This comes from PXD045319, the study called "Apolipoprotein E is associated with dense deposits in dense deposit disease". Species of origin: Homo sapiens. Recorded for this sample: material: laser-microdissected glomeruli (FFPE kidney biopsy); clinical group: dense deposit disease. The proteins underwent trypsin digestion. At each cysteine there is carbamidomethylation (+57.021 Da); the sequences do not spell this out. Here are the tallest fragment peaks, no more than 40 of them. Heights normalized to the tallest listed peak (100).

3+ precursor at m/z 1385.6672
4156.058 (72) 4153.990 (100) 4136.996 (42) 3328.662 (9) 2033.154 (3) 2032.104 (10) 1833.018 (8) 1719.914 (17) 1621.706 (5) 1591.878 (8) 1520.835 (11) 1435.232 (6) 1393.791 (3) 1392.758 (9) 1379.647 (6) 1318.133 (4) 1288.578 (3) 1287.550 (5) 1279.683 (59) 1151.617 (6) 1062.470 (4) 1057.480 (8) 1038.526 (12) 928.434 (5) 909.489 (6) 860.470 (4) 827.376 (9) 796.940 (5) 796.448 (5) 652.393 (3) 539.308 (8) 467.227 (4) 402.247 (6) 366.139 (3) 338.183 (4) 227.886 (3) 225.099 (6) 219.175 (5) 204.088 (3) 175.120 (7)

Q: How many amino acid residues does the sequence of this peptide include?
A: 36 residues in total.

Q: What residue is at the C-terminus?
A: Arginine (R).

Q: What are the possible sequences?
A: HSLECSLTETESNYCAQLAQIQAQIGALEEQLHQVR
ID confidence: 99%

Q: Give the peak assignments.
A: y1+ at 175.120 | b2+ at 225.099 | b3+ at 338.183 | y3+ at 402.247 | b4+ at 467.227 | y4+ at 539.308 | y5+ at 652.393 | y14++ at 796.448 | b7+ at 827.376 | y15++ at 860.470 | y7+ at 909.489 | b8+ at 928.434 | y8+ at 1038.526 | b9+ at 1057.480 | b18++ at 1062.470 | y9+ at 1151.617 | y11+ at 1279.683 | b11+ at 1287.550 | parent-H2O+++ at 1379.647 | y12+ at 1392.758 | y13+ at 1520.835 | y14+ at 1591.878 | y15+ at 1719.914 | y16+ at 1833.018 | y18+ at 2032.104 | y29+ at 3328.662

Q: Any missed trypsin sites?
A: The peptide contains none.

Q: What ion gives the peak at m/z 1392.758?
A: The peak at m/z 1392.758 is assigned to y12+, which represents the last 12 residues (IGALEEQLHQVR), charge 1+.